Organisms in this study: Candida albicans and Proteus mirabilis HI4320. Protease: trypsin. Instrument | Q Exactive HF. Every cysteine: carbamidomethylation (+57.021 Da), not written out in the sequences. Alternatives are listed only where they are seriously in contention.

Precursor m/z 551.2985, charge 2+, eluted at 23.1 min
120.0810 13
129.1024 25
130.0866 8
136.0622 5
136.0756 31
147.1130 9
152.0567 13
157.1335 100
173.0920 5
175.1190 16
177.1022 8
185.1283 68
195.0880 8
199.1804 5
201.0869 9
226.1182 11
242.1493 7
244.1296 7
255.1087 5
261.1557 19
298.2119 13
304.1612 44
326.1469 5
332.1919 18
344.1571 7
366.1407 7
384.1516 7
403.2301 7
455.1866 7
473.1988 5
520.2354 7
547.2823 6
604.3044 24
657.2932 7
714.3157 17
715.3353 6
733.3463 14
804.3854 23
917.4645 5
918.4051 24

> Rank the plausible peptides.
ALIAEGGSAANK
Conf.: 99%

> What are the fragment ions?
129.10 = y1-H2O | 130.09 = y1-NH3 | 147.11 = y1 | 157.13 = a2 | 173.09 = internal AE-CO | 185.13 = b2 | 201.09 = internal AE | 244.13 = y2-NH3 | 261.16 = y2 | 298.21 = b3 | 332.19 = y3 | 344.16 = internal SAAN | 403.23 = y4 | 547.28 = y6 | 604.30 = y7 | 715.34 = y8-H2O | 733.35 = y8 | 804.39 = y9 | 917.46 = y10
Likely also present: AIGFGHTDER (2+, m/z 551.77): 175.12 = y1 | 242.15 = b3 | 304.16 = y2 | 520.24 = y4 | 657.29 = y5 | 714.32 = y6 | 918.41 = y8